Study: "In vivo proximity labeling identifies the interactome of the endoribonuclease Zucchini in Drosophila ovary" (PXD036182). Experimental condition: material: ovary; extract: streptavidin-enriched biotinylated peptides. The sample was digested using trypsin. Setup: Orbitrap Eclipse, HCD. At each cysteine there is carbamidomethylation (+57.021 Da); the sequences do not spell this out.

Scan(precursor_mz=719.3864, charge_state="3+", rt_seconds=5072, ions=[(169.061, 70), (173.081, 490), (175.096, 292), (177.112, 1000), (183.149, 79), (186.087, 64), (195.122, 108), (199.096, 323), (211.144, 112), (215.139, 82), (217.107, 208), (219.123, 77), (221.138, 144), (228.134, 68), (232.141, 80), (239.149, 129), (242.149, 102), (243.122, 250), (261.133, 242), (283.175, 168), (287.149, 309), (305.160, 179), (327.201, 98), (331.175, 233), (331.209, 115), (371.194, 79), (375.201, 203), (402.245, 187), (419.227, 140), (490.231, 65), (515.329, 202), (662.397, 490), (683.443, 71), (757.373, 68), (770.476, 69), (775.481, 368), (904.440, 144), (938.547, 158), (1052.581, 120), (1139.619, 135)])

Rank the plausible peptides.
IQELASDFLSNYIFLAVGR, very strong, 99%

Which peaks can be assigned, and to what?
228.134: internal-AVG
232.141: y2
242.149: b2
331.209: y3
371.194: b3
402.245: y4
515.329: y5
662.397: y6
757.373: b7
775.481: y7
904.440: b8
938.547: y8
1052.581: y9
1139.619: y10

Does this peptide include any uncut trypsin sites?
Missed sites: 0.